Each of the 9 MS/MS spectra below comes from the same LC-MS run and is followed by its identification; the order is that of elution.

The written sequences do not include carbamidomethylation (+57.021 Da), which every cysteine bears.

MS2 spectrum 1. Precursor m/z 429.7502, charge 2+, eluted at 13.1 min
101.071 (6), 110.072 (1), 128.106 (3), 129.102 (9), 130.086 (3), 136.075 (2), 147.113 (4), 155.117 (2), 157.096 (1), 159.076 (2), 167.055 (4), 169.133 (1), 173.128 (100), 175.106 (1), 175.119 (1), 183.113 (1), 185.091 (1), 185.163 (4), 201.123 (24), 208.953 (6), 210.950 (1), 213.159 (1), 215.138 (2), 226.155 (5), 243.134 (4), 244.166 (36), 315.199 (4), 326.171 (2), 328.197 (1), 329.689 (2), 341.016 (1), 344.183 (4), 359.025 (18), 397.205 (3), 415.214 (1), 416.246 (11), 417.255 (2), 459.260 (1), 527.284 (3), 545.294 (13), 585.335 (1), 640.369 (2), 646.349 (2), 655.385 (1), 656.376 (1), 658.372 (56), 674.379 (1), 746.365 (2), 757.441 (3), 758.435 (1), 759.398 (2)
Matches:
#1 TVIETAPK, probability 0.99
Monoisotopic mass: 857.4858 Da
Precursor error: +0.0 ppm
Order taken from the database: none
Fragment ions: 129.102 is y1-H2O; 130.086 is y1-NH3; 147.113 is y1; 173.128 is a2; 183.113 is b2-H2O; 185.163 is internal-VI-CO; 201.123 is b2; 213.159 is internal-VI; 215.138 is internal-IE-CO; 226.155 is y2-H2O; 243.134 is internal-IE; 244.166 is y2; 315.199 is y3; 329.689 is y6 2+; 415.214 is internal-IETA; 416.246 is y4; 527.284 is y5-H2O; 545.294 is y5; 640.369 is y6-H2O; 658.372 is y6; 757.441 is y7

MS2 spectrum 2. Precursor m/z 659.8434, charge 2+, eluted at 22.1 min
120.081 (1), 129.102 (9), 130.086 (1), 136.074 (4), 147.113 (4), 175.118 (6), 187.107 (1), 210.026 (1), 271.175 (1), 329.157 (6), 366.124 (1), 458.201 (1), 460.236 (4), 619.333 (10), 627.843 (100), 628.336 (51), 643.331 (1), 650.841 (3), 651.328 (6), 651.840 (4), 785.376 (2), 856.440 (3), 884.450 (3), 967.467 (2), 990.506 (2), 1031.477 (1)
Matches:
#1 RGDEEVVVM(ox)IR, probability 0.90
Monoisotopic mass: 1317.6711 Da
Precursor error: +0.9 ppm
Protein: Heme-degrading monooxygenase HmoA (hmoA, O31534)
Species: Bacillus subtilis
Order taken from the database: R1-D3, E5-V7
Fragment ions: 175.118 is y1; 271.175 is y2-NH3; 329.157 is b3; 458.201 is b4; 627.843 is prec-CH4SO 2+; 650.841 is prec-H2O 2+; 651.328 is prec-NH3 2+; 785.376 is b7; 884.450 is b8; 1031.477 is b9

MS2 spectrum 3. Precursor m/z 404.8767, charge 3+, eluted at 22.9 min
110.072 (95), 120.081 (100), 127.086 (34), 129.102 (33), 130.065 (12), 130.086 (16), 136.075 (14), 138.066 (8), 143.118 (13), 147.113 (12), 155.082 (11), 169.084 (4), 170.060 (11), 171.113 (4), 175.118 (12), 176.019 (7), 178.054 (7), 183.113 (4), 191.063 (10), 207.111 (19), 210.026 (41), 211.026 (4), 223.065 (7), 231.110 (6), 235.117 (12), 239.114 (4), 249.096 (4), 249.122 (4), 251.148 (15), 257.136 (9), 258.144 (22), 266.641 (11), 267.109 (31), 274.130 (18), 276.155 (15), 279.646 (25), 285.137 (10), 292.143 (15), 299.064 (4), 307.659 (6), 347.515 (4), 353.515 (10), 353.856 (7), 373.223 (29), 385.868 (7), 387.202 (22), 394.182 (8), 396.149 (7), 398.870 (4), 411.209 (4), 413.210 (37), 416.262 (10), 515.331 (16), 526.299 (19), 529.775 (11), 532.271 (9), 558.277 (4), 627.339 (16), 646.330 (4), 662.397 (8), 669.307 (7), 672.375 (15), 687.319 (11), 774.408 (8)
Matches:
#1 GPHFFTLHEK, probability 0.99
Monoisotopic mass: 1211.6087 Da
Precursor error: -0.4 ppm
Protein: Metalloregulation DNA-binding stress protein (mrgA, P37960)
Species: Bacillus subtilis
Order taken from the database: none
Fragment ions: 110.072 is immonium H; 120.081 is immonium F; 127.086 is a2; 129.102 is y1-H2O; 130.086 is y1-NH3; 147.113 is y1; 155.082 is b2; 207.111 is y3 2+; 235.117 is internal-PH; 239.114 is internal-HE-CO; 249.096 is internal-HE-H2O; 249.122 is internal-FT; 251.148 is internal-LH; 258.144 is y2-H2O; 267.109 is internal-HE; 274.130 is b3-H2O; 276.155 is y2; 285.137 is internal-HF; 292.143 is b3; 385.868 is y9 3+; 398.870 is prec-H2O 3+; 413.210 is y3; 526.299 is y4; 529.775 is y8 2+; 627.339 is y5; 669.307 is b6-H2O; 687.319 is b6; 774.408 is y6

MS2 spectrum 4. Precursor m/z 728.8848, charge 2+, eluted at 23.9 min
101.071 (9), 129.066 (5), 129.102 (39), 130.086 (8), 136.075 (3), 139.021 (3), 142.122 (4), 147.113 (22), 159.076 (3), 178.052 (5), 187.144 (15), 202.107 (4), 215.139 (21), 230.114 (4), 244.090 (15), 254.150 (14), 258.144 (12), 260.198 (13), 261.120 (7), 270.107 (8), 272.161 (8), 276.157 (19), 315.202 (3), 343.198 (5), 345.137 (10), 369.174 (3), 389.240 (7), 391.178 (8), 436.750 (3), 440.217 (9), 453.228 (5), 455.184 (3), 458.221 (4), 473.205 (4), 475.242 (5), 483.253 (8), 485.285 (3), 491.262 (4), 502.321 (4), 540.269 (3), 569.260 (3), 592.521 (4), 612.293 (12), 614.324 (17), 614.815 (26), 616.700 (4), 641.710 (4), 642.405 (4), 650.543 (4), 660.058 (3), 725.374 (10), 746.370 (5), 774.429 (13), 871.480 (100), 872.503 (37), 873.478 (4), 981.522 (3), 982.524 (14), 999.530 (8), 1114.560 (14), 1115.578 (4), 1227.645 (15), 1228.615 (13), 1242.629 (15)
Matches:
#1 LTGADQPGSQIEIK, probability 0.99
Monoisotopic mass: 1455.7569 Da
Precursor error: -1.3 ppm
Protein: Acetoin utilization protein AcuB (acuB, P39066)
Species: Bacillus subtilis
Order taken from the database: L1-T2, G8-Q10
Fragment ions: 101.071 is immonium Q; 129.066 is internal-GA; 129.102 is y1-H2O; 130.086 is y1-NH3; 147.113 is y1; 159.076 is internal-TG; 187.144 is a2; 215.139 is b2; 230.114 is internal-TGA; 244.090 is internal-DQ; 254.150 is b3-H2O; 260.198 is y2; 272.161 is b3; 315.202 is a4; 343.198 is b4; 345.137 is internal-TGAD; 389.240 is y3; 440.217 is b5-H2O; 458.221 is b5; 483.253 is internal-PGSQI; 502.321 is y4; 569.260 is b6-NH3; 612.293 is internal-PGSQIE; 774.429 is y7; 871.480 is y8; 981.522 is y9-H2O; 982.524 is y9-NH3; 999.530 is y9; 1114.560 is y10; 1242.629 is y12

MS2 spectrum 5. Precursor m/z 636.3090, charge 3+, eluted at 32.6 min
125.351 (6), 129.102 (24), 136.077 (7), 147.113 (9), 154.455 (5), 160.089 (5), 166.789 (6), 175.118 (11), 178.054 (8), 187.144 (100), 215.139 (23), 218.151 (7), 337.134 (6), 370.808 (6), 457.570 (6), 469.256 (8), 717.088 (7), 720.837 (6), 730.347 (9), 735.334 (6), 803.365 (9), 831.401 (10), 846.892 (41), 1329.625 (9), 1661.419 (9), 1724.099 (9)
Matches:
#1 TISFEFDHVHDFKER, probability 0.90
Monoisotopic mass: 1905.9010 Da
Precursor error: +2.2 ppm
Protein: 2-oxoglutarate dehydrogenase E1 component (odhA, P23129)
Species: Bacillus subtilis
Order taken from the database: T1-I2, F4-E5, F6-V9, H10-E14
Fragment ions: 175.118 is y1; 187.144 is a2; 215.139 is b2; 720.837 is y11-H2O 2+; 803.365 is y12 2+; 831.401 is y6; 846.892 is y13 2+; 1329.625 is y10

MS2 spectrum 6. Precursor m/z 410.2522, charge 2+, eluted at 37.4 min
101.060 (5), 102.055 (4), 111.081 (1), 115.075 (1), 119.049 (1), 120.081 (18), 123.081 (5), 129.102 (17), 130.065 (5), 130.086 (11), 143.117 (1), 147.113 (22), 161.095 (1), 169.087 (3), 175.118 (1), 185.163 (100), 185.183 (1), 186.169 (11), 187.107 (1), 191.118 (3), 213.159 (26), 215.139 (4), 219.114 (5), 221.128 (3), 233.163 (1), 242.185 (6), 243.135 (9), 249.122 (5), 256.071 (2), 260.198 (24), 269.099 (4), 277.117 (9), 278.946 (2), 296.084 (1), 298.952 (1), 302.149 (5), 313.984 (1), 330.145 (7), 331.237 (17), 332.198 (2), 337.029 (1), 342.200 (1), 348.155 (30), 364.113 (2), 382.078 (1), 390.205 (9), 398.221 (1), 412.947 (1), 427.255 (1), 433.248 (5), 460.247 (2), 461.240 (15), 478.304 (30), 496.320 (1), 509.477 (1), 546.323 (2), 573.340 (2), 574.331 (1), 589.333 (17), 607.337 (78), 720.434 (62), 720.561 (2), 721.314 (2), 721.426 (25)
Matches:
#1 VLEFALK, probability 0.99
Monoisotopic mass: 818.4902 Da
Precursor error: -0.4 ppm
Protein: Cell wall-associated protease (wprA, P54423)
Species: Bacillus subtilis
Order taken from the database: none
Fragment ions: 102.055 is immonium E; 120.081 is immonium F; 129.102 is y1-H2O; 130.086 is y1-NH3; 147.113 is y1; 185.163 is a2; 186.169 is a2 M+1; 191.118 is internal-FA-CO; 213.159 is b2; 215.139 is internal-LE-CO; 219.114 is internal-FA; 242.185 is y2-H2O; 243.135 is internal-LE; 249.122 is internal-EF-CO; 260.198 is y2; 277.117 is internal-EF; 330.145 is internal-EFA-H2O; 331.237 is y3; 332.198 is internal-FAL; 342.200 is b3; 348.155 is internal-EFA; 390.205 is internal-LEF; 461.240 is internal-LEFA; 478.304 is y4; 589.333 is y5-H2O; 607.337 is y5; 720.434 is y6

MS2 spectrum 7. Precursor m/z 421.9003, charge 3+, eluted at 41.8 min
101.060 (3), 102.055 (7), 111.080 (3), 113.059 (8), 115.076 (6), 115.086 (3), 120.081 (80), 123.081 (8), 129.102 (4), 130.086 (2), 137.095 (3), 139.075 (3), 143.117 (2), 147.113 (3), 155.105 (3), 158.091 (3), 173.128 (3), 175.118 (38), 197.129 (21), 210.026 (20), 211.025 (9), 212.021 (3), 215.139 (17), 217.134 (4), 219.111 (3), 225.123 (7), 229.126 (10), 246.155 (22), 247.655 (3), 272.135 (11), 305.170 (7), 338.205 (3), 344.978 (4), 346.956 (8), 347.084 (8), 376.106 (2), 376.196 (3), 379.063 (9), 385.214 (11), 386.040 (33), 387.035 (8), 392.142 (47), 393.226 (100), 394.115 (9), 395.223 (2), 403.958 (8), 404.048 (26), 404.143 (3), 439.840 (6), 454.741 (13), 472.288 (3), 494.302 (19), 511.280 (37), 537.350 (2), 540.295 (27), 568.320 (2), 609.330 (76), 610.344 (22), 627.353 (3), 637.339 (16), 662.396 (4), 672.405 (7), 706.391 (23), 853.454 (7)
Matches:
#1 ELLRDPFFAR, probability 0.99
Monoisotopic mass: 1262.6772 Da
Precursor error: +1.5 ppm
Protein: NADPH dehydrogenase (namA, P54550)
Species: Bacillus subtilis
Order taken from the database: E1-L2, R4-D5
Fragment ions: 102.055 is a1; 120.081 is immonium F; 158.091 is y1-NH3; 175.118 is y1; 215.139 is a2; 219.111 is internal-FA; 225.123 is b2-H2O; 229.126 is y2-NH3; 246.155 is y2; 247.655 is b4-H2O 2+; 272.135 is internal-RD; 305.170 is b5-H2O 2+; 338.205 is b3-H2O; 376.196 is y3-NH3; 393.226 is y3; 454.741 is y7 2+; 494.302 is b4-H2O; 511.280 is y8 2+; 540.295 is y4; 609.330 is b5-H2O; 627.353 is b5; 637.339 is y5; 706.391 is b6-H2O; 853.454 is b7-H2O

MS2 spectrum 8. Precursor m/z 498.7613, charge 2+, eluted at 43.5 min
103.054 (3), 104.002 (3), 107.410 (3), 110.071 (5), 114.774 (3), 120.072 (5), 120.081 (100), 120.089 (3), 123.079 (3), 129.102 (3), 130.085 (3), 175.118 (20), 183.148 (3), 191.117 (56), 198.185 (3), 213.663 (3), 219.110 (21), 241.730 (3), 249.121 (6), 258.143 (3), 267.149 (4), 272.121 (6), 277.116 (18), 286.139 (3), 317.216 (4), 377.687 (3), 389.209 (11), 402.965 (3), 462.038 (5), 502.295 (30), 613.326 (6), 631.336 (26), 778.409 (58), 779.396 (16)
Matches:
#1 AFFELVDR, probability 0.99
Monoisotopic mass: 995.5076 Da
Precursor error: +0.4 ppm
Protein: ATP-dependent helicase/nuclease subunit A (addA, P23478)
Species: Bacillus subtilis
Order taken from the database: A1-F2, V6-D7
Fragment ions: 120.081 is immonium F; 175.118 is y1; 191.117 is a2; 219.110 is b2; 249.121 is internal-FE-CO; 277.116 is internal-FE; 389.209 is y3; 502.295 is y4; 613.326 is y5-H2O; 631.336 is y5; 778.409 is y6

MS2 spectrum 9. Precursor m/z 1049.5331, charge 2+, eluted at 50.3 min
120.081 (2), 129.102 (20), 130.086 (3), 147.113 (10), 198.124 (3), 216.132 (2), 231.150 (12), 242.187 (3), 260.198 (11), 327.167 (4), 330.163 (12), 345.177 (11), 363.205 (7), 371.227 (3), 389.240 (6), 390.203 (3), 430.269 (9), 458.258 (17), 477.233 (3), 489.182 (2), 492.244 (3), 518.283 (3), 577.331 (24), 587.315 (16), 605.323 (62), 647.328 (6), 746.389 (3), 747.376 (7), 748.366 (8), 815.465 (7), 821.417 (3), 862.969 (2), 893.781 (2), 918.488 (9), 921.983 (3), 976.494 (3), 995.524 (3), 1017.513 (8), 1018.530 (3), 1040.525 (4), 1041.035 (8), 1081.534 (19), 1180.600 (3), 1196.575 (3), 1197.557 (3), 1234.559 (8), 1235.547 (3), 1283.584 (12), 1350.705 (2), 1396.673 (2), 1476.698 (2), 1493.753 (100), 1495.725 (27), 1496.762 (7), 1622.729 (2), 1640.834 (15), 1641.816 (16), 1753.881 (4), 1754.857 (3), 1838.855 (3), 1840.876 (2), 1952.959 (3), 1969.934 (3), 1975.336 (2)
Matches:
#1 KSELFPLSDYGLTEEEIK, probability 0.99
Monoisotopic mass: 2097.0518 Da
Precursor error: -0.1 ppm
Protein: 2-oxoglutarate dehydrogenase E1 component (odhA, P23129)
Species: Bacillus subtilis
Order taken from the database: G11-L12
Fragment ions: 120.081 is immonium F; 129.102 is y1-H2O; 130.086 is y1-NH3; 147.113 is y1; 198.124 is b2-H2O; 216.132 is b2; 242.187 is y2-H2O; 260.198 is y2; 327.167 is b3-H2O; 345.177 is b3; 371.227 is y3-H2O; 389.240 is y3; 390.203 is internal-ELF; 430.269 is a4; 458.258 is b4; 477.233 is internal-SELF; 489.182 is internal-TEEE; 518.283 is y4; 577.331 is a5; 587.315 is b5-H2O; 605.323 is b5; 647.328 is y5; 747.376 is y13 2+; 748.366 is y6; 815.465 is b7; 918.488 is y8; 976.494 is b17 2+; 1017.513 is b9; 1040.525 is prec-H2O 2+; 1041.035 is prec-NH3 2+; 1081.534 is y9; 1180.600 is b10; 1196.575 is y10; 1283.584 is y11; 1350.705 is b12; 1396.673 is y12; 1476.698 is y13-NH3; 1493.753 is y13; 1640.834 is y14; 1753.881 is y15; 1838.855 is b16; 1952.959 is y17-NH3; 1969.934 is y17

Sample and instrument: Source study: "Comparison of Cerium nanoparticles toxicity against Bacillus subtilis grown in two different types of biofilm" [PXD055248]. Sample origin: Bacillus subtilis. Sample conditions: strain: NCIB3610. Digestion: trypsin. Spectra from Q Exactive.